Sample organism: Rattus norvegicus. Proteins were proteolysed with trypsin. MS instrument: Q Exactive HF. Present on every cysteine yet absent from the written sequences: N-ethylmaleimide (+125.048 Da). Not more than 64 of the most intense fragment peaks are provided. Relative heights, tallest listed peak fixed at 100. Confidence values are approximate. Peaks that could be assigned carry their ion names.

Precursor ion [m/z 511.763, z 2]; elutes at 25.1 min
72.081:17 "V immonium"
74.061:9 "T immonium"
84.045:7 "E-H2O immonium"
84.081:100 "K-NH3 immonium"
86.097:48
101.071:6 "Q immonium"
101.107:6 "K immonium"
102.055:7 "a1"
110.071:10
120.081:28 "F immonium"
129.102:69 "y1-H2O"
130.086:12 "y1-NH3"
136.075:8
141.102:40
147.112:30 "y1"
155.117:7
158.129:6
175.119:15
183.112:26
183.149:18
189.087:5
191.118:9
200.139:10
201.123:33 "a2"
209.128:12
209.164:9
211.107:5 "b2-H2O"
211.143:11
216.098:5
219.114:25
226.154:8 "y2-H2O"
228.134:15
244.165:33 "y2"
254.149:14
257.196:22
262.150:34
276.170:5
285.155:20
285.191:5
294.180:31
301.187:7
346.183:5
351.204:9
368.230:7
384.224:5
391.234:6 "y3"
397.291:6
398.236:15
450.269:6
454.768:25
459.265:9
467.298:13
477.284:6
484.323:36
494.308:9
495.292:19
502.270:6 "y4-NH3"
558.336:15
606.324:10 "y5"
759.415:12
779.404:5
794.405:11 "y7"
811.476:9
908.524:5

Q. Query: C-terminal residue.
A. That is lysine (K).

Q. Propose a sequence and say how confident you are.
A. {"EVSTSQFPK": "almost certain, 99%"}